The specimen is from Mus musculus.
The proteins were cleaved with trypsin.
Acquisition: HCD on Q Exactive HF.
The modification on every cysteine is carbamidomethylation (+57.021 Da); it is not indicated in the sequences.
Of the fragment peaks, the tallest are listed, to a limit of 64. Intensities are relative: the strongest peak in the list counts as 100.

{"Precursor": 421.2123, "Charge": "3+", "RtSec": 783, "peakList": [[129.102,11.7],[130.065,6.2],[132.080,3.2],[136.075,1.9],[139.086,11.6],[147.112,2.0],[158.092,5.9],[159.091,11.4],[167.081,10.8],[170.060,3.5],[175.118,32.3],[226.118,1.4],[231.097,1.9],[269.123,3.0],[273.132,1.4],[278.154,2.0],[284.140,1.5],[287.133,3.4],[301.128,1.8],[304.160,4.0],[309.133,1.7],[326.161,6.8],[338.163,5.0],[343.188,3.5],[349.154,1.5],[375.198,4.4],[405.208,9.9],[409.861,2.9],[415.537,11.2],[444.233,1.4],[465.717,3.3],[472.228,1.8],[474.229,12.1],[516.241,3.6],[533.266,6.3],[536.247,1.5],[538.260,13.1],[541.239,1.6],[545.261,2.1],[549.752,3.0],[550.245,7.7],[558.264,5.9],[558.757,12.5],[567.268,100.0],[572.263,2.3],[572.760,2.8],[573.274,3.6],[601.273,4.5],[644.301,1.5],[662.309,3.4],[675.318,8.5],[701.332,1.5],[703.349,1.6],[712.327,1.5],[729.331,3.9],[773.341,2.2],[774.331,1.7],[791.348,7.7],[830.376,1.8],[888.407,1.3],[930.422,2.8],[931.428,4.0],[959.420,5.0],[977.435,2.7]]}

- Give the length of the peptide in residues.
  The peptide is 9 residues long.

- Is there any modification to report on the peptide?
  Nope.

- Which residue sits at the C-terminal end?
  Arginine (R)

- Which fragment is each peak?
  m/z 158.092: b2++
m/z 159.091: imm(W)
m/z 175.118: y1
m/z 231.097: int(TE)
m/z 287.133: y2-NH3
m/z 304.160: y2
m/z 343.188: int(WR)
m/z 405.208: y3
m/z 415.537: precursor-NH3+++
m/z 465.717: y7-NH3++
m/z 472.228: int(WRE)
m/z 474.229: y7++
m/z 516.241: y4-NH3
m/z 533.266: y4
m/z 558.264: y8-H2O++
m/z 558.757: y8-NH3++
m/z 567.268: y8++
m/z 601.273: int(WREE)
m/z 644.301: y5-H2O
m/z 662.309: y5
m/z 773.341: y6-H2O
m/z 774.331: y6-NH3
m/z 791.348: y6
m/z 930.422: y7-NH3

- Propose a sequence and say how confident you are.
  - KWREEQTER | very strong, 99%

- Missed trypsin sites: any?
  Count: 2. Location: after K1 and R3.

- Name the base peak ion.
  m/z: 567.268 | Ion: y8++ | Description: the last 8 residues (WREEQTER), charge 2+

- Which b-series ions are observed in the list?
  b2.